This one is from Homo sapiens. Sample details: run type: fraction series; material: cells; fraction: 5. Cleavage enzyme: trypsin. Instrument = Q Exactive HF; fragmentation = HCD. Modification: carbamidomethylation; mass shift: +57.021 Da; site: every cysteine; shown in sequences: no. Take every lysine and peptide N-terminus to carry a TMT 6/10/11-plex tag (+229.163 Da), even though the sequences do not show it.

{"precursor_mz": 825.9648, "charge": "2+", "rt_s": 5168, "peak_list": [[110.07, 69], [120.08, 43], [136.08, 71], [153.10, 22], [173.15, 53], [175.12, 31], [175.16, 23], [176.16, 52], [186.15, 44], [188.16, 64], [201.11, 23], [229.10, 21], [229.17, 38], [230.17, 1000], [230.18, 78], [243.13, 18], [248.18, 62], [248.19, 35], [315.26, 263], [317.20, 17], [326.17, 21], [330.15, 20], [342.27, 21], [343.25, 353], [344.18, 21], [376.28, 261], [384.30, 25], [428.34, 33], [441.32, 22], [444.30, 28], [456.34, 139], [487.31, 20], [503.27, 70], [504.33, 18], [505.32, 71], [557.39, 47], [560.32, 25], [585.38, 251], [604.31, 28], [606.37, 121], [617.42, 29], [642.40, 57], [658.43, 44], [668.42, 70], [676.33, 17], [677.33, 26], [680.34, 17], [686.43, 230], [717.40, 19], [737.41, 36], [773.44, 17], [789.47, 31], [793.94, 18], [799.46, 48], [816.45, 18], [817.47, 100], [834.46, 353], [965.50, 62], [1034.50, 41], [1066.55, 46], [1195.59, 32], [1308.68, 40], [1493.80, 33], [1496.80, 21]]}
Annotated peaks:
m/z 376.28: y1+ +K
m/z 505.32: y2+ +E
m/z 606.37: y3+ +T
m/z 737.41: y4+ +M
m/z 834.46: y5+ +P
m/z 965.50: y6+ +M
m/z 1066.55: y7+ +T
m/z 1195.59: y8+ +E
m/z 1308.68: y9+ +I
m/z 343.25: b1+ +I
m/z 456.34: b2+ +I
m/z 585.38: b3+ +E
m/z 686.43: b4+ +T
m/z 817.47: b5+ +M
m/z 487.31: y2-H2O+
m/z 816.45: y5-H2O+
m/z 668.42: b4-H2O+
m/z 799.46: b5-H2O+
m/z 315.26: a1+
m/z 428.34: a2+
m/z 557.39: a3+
m/z 658.43: a4+
m/z 789.47: a5+
m/z 201.11: internal MP-CO
m/z 229.10: internal MP
m/z 243.13: internal IE
m/z 326.17: internal IET-H2O
m/z 330.15: internal TMP
m/z 344.18: internal IET
m/z 230.17: intact tag
Call: IIETMPMTEK (99%)
Modifications: only the fixed ones
Calculated mass: 1649.9138 Da
Share of listed intensity explained: 75%
Protein match: Acyl-CoA-binding domain-containing protein 5 (ACBD5, Q5T8D3)
Position in protein: 124-133
Protein's organism: Homo sapiens